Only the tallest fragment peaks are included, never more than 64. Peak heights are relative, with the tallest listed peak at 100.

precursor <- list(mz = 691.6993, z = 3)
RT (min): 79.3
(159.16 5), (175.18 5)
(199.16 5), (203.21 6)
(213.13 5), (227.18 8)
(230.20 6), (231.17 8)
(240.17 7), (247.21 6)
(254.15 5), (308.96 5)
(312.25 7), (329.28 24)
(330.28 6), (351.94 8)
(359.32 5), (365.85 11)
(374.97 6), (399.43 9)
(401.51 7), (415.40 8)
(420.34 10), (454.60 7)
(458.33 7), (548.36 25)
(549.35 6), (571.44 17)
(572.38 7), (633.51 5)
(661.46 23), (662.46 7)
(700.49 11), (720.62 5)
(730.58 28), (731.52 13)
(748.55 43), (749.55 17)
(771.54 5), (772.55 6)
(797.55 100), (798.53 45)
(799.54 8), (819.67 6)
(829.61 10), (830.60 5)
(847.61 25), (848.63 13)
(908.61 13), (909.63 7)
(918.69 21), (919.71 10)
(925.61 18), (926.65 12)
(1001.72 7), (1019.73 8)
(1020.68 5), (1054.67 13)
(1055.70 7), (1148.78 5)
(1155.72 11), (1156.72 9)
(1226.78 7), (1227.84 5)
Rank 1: [TMT6plex]-W[Trp->Kynurenin]QLSVATEQPELEGPR [very likely, 90%]
Modified residues: a TMT 6/10/11-plex tag on the N-terminus and oxidation to kynurenine on W1
Precursor mass error: +0.9 ppm
Backbone bonds with an ion: 14 of 15
Measured neutral mass: 2072.076 Da
Annotation: 175.18: y(1), 312.25: y(3)-NH3, 329.28: y(3), 399.43: y(7)^2, 420.34: b(1), 458.33: y(4), 548.36: b(2), 549.35: b(2)+i, 571.44: y(5), 572.38: y(5)+i, 633.51: a(3), 661.46: b(3), 662.46: b(3)+i, 700.49: y(6), 730.58: b(4)-H2O, 748.55: b(4), 749.55: b(4)+i, 797.55: y(7), 798.53: y(7)+i, 829.61: b(5)-H2O, 847.61: b(5), 848.63: b(5)+i, 918.69: b(6), 919.71: b(6)+i, 925.61: y(8), 926.65: y(8)+i, 1001.72: b(7)-H2O, 1019.73: b(7), 1020.68: b(7)+i, 1054.67: y(9), 1055.70: y(9)+i, 1148.78: b(8), 1155.72: y(10), 1156.72: y(10)+i, 1226.78: y(11), 1227.84: y(11)+i

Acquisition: The sample derives from Homo sapiens. Enzymatic digestion was performed using trypsin. Measured on Orbitrap Fusion (HCD). MS2 resolution: low (0.5 m/z tolerance).